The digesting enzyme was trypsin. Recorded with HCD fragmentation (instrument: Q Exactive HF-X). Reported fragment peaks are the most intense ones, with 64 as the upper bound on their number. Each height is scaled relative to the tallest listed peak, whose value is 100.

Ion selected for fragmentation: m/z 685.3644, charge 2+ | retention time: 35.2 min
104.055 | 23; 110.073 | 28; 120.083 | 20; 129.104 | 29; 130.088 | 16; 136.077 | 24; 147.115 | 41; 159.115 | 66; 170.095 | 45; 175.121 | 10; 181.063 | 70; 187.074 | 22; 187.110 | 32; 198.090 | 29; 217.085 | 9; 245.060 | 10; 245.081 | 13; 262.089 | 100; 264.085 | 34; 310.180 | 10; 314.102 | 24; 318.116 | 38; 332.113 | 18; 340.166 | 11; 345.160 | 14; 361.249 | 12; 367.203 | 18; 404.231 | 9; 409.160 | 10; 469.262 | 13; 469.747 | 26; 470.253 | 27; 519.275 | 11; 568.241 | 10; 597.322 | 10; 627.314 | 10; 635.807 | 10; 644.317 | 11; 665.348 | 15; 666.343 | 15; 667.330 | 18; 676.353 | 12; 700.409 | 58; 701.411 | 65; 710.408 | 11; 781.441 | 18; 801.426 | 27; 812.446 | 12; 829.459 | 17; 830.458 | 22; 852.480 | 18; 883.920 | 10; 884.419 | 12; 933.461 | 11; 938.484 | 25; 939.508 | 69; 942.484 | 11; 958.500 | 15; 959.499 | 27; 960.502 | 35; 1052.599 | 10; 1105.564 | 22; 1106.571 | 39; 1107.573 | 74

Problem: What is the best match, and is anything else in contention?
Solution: GEMISAAIQHQGK
Confidence: fairly high, 90%
Other candidates: none close

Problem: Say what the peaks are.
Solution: y9 = 939.508, y1 = 147.115, b3 = 318.116, y2-17 = 187.110, y1-18 = 129.104, immonium H = 110.073, immonium M = 104.055, b2 = 187.074, y8 = 852.480, y7 = 781.441, y1-17 = 130.088, y4 = 469.262, p-18^2 = 676.353, y6 = 710.408, y10 = 1052.599, y5 = 597.322
Looks chimeric with: NM(ox)FEEPNQTIK [z=2] - b2 = 262.089, y3 = 361.249, b3 = 409.160, y6 = 700.409, y8 = 958.500, y9 = 1105.564